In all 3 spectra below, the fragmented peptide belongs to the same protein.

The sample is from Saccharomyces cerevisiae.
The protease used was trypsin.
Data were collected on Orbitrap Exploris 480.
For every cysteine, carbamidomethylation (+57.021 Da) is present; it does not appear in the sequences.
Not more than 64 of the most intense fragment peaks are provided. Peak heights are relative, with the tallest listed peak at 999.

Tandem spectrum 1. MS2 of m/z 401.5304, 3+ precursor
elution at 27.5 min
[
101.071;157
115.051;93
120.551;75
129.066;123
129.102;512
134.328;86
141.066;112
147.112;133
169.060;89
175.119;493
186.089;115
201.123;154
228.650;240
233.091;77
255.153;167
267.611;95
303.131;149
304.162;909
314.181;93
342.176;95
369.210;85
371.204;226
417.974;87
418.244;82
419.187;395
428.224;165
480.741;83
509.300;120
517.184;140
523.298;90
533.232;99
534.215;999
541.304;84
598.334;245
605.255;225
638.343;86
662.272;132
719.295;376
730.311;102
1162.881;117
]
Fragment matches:
175.119 → y1
304.162 → y2
419.187 → y3
534.215 → y4
267.611 → y4++
605.255 → y5
303.131 → y5++
662.272 → y6
719.295 → y7
371.204 → b5
541.304 → b7
598.334 → b8
517.184 → y4-NH3
523.298 → b7-H2O
101.071 → internal GA-CO
115.051 → internal GG
129.066 → internal GA
186.089 → internal GGA
314.181 → internal KGGA
Peptide call: GKGGALGGAN[+0.9840]DER (prob. 98%)

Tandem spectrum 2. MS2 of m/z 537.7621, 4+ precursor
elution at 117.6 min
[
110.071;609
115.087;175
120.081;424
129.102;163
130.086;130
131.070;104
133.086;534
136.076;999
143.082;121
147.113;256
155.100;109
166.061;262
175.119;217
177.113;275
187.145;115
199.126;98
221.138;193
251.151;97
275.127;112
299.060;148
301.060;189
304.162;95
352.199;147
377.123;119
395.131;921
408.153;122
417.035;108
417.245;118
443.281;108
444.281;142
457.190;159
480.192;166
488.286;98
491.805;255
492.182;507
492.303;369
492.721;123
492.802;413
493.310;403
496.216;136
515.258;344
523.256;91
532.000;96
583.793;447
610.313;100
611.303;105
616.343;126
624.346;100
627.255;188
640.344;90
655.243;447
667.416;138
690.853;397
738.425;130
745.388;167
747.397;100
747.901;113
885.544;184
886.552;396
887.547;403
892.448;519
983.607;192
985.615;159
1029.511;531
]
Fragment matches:
175.119 → y1
304.162 → y2
417.245 → y3
488.286 → y4
616.343 → y5
745.388 → y6
892.448 → y7
1029.511 → y8
515.258 → y8++
583.793 → y9++
690.853 → y11++
747.397 → y12++
166.061 → b1
395.131 → b3
492.182 → b4
655.243 → b5
377.123 → b3-H2O
627.255 → a5
251.151 → internal IH
275.127 → internal HH
352.199 → internal TIH
110.071 → immonium H
120.081 → immonium F
136.076 → immonium Y
747.901 → y12++ isotope
Peptide call: [+27.9949]-HNDPYITIHHFEQAIER (prob. 90%)

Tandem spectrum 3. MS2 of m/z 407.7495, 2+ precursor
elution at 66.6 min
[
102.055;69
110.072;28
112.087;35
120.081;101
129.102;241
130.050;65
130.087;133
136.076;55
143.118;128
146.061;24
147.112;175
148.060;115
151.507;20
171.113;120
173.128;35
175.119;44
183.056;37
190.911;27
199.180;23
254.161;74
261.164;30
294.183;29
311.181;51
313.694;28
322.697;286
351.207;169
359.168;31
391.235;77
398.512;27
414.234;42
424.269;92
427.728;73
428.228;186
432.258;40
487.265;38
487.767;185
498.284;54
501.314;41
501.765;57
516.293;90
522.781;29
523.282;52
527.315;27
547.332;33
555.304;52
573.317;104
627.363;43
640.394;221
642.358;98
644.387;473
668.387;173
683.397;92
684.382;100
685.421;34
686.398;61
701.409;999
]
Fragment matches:
147.112 → y1
294.183 → y2
391.235 → y3
547.332 → y4
644.387 → y5
322.697 → y5++
701.409 → y6
351.207 → y6++
171.113 → b2
424.269 → b4
261.164 → b5++
668.387 → b6
129.102 → y1-H2O
130.087 → y1-NH3
627.363 → y5-NH3
684.382 → y6-NH3
143.118 → a2
640.394 → a6
254.161 → internal PR
311.181 → internal GPR
498.284 → internal PRPF
112.087 → immonium R-NH3
120.081 → immonium F
Peptide call: LGPRPFK (prob. 99%)

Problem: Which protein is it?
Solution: Mitochondrial inner membrane m-AAA protease component YTA10 (AFG3, P39925).

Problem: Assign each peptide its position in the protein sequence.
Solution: GKGGALGGANDER (397-409), HNDPYITIHHFEQAIER (519-535), LGPRPFK (729-735).

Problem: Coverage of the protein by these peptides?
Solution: 5% (37 of 761 residues).